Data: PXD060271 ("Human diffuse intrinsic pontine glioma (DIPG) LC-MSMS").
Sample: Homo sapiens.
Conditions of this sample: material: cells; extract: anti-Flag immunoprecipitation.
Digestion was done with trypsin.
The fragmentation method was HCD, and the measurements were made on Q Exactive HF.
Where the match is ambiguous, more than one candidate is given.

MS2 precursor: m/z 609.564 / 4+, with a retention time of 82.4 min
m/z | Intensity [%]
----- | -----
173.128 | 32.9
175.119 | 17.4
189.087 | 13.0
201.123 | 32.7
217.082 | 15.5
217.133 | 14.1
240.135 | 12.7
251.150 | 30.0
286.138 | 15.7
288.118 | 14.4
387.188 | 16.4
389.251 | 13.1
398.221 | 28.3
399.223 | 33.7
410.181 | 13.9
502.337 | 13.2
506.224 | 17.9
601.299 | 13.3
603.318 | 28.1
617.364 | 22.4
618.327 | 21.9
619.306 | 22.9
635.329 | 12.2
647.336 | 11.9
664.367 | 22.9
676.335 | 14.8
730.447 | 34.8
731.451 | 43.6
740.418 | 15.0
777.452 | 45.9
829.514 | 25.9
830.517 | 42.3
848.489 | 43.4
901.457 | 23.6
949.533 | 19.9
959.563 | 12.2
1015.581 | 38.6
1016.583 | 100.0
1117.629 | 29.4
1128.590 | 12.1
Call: ESLPFQFAHHLLNPWNDNKK, probability 90%
Molecular formula: C113H163N31O30
Theoretical neutral mass: 2434.2182 Da
Matched intensity: 11%
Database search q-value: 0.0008
Organism: Homo sapiens
Neutral mass: 2434.227 Da
Order not fixed by the main ion series: E1-S2, L3-L11, L12-N13, P14-W15, N16-D17, N18-K20
Assignments: a2 at 189.087, b2 at 217.082, y3 at 389.251, y5-NH3 at 601.299, y5 at 618.327, y7 at 901.457, y9 at 1128.590